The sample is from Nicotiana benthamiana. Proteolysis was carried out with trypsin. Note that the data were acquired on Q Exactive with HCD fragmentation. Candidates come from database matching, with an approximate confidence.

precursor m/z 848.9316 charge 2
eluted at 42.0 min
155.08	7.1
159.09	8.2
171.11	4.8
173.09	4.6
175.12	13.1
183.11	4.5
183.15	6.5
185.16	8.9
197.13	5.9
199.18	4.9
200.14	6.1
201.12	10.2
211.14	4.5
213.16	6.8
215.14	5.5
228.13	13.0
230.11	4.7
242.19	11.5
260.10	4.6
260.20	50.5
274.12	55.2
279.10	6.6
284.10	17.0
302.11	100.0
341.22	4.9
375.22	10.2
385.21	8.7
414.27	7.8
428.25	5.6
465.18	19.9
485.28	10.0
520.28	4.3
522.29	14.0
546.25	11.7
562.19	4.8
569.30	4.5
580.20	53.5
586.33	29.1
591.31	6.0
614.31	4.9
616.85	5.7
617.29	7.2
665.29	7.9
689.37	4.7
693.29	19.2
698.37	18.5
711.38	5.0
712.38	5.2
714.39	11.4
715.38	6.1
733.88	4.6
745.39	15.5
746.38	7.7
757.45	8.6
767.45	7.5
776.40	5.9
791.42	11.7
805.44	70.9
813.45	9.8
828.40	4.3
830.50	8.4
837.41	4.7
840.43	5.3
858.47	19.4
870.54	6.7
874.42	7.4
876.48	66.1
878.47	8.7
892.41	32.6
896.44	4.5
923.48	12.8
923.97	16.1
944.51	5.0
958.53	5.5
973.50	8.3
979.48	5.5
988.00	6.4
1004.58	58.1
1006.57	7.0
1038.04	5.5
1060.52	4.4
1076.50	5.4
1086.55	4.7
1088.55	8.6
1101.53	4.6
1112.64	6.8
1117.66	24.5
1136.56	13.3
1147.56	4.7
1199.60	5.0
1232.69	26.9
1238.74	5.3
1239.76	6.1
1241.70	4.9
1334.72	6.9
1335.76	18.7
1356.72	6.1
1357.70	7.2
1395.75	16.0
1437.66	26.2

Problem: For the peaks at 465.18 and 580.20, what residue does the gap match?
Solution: Observed difference: 115.02. Matching residue: aspartate (D). Residue mass: 115.03.

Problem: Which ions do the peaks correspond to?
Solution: 302.11 is b2; 805.44 is y7; 876.48 is y8; 1004.58 is y9; 274.12 is a2; 580.20 is b4; 260.20 is y2; 892.41 is b7; 1232.69 is y11; 1437.66 is b12; 1117.66 is y10; 465.18 is b3; 858.47 is y8-18; 693.29 is b5; 698.37 is y12(2+); 284.10 is b2-18; 1395.75 is y12; 522.29 is y4; 791.42 is y13(2+); 546.25 is PSVFD internal; 242.19 is y2-18; 375.22 is y3; 159.09 is immonium W; 665.29 is a5; 279.10 is YD internal; 200.14 is KA internal; 616.85 is y11(2+); 428.25 is DIKA internal; 1076.50 is b9; 562.19 is b4-18; 689.37 is y12-18(2+); 520.28 is YDIK internal

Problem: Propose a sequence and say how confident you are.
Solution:
1. DWYDIKAPSVFDIK: confident, 99%

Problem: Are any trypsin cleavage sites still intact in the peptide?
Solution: 1, after K6.

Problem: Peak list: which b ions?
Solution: b2, b3, b4, b5, b7, b9 and b12.